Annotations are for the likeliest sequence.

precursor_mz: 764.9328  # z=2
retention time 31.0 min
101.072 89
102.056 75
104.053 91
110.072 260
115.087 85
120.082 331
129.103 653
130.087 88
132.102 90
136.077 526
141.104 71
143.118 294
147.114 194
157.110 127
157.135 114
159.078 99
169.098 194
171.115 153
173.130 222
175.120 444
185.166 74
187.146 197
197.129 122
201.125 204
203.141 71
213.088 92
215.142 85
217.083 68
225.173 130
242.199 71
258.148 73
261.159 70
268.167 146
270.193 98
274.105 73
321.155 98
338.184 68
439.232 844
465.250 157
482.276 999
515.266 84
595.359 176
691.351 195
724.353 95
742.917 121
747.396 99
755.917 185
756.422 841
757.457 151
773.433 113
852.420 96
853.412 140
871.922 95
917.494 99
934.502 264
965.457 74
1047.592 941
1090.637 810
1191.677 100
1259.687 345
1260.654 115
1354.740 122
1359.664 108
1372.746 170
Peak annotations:
- b4, 482.28
- y9, 1047.59
- y3, 439.23
- prec-NH3²⁺, 756.42
- b10, 1090.64
- immonium Y, 136.08
- y1, 175.12
- y11, 1259.69
- internal AV-CO, 143.12
- y8, 934.50
- prec-H2O²⁺, 755.92
- b5, 595.36
- y12, 1372.75
- b4-NH3, 465.25
- internal AV, 171.12
- y1-H2O, 157.11
- b12, 1354.74
- b11, 1191.68
- b2, 270.19
- y2-NH3, 321.16
- y6, 724.35
- internal PD, 213.09
- a2, 242.20
- y2, 338.18
- internal DT, 217.08
Best match: RLPDLPIAVDTYR, near certain
Modifications: none
Elemental formula: C69H113N19O20
Monoisotopic mass: 1527.8409 Da
Error: +6.6 ppm
Share of listed intensity explained: 60%
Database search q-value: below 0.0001
Protein: Dihydropteroate synthase (folP, A0A4P6HL65)
Precursor neutral mass: 1527.851 Da
Order taken from the database: P3-D4, P6-I7, A8-D10

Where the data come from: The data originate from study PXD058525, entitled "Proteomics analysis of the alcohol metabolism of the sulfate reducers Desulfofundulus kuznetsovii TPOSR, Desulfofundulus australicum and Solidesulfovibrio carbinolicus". Sample details: material: cells; genotype: wild type; treatment: electron donor: methanol; dose: 20 mM; medium: sulfate basal medium with cobalt and vitamin B12; time: mid-exponential phase. Digested with trypsin. Instrument used: Orbitrap Exploris 480. Fragmentation used: HCD.